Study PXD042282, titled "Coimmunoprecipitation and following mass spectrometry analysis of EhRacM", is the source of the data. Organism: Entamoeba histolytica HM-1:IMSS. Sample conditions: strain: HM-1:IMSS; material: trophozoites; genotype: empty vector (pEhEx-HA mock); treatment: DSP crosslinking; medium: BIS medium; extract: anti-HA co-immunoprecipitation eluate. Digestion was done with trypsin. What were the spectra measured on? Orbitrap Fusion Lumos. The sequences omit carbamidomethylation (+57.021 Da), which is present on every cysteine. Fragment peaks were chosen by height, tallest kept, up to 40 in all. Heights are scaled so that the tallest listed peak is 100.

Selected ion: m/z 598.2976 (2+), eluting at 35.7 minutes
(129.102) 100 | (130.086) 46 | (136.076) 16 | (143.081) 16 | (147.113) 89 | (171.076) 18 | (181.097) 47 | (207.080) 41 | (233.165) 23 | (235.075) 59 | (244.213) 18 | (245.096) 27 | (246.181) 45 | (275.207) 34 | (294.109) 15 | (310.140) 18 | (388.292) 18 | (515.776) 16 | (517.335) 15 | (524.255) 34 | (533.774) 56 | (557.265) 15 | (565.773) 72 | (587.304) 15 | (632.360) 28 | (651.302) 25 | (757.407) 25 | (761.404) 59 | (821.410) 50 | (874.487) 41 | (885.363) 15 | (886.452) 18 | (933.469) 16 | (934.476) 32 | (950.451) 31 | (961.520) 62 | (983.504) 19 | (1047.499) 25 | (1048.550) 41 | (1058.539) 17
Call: M(ox)SSLEDEIKK
Confidence in the match: 99%
Mods: oxidation on M1
Molecular formula: C49H86N12O20S
Intensity explained: 50%
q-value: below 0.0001
Protein match: Myosin heavy chain (EHI_110180, C4LU72)
Order not shown by the fragments: none
Peak assignments: 147.11 -> y(1), 275.21 -> y(2), 388.29 -> y(3), 517.34 -> y(4), 632.36 -> y(5), 761.40 -> y(6), 874.49 -> y(7), 961.52 -> y(8), 1048.55 -> y(9), 235.08 -> b(2), 129.10 -> y(1)-H2O, 130.09 -> y(1)-NH3, 515.78 -> y(9)-H2O++, 171.08 -> b(2)-CH4SO, 207.08 -> a(2), 294.11 -> a(3)
Probably mixed in: M(ox)PEGLM(ox)EEVK (2+, m/z 597.77): 245.10 -> b(2), 246.18 -> y(2), 651.30 -> y(5), 821.41 -> y(7), 950.45 -> y(8), 1047.50 -> y(9)